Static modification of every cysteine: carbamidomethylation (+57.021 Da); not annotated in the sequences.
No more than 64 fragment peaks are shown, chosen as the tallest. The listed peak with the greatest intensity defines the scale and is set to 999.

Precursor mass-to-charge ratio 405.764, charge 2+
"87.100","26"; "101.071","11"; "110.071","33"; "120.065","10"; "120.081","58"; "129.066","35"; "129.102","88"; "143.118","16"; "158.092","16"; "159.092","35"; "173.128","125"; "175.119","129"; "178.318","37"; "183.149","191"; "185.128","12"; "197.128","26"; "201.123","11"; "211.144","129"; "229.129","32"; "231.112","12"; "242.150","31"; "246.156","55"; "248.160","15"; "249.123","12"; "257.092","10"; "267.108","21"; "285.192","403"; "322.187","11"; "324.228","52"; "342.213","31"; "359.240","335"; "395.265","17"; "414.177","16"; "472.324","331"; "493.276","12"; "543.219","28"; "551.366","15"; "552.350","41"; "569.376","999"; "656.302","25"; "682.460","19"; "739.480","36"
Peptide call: AGLPLLAR
Estimated probability: 99%
Other contenders: -
Chemical formula: C37H67N11O9
Calculated mass: 809.5123 Da
Explained intensity: 82%
Bonds covered: 7 of 7
Observed mass: 809.513 Da
Annotated peaks: 175.119 y1, 246.156 y2, 359.240 y3, 472.324 y4, 569.376 y5, 285.192 y5^2, 682.460 y6, 739.480 y7, 129.066 b2, 242.150 b3, 158.092 y1-NH3, 229.129 y2-NH3, 342.213 y3-NH3, 552.350 y5-NH3, 101.071 a2, 183.149 internal LP-CO, 185.128 internal LA, 211.144 internal LP, 324.228 internal LPL, 395.265 internal PLLA

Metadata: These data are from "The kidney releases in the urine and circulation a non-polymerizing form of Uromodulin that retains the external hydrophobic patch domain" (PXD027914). Conditions of this sample: organism: Homo sapiens; method: Orbitrap Fusion Lumos, trypsin digest, EThcD. The protein sample was treated with trypsin for digestion. Fragmentation was done with HCD.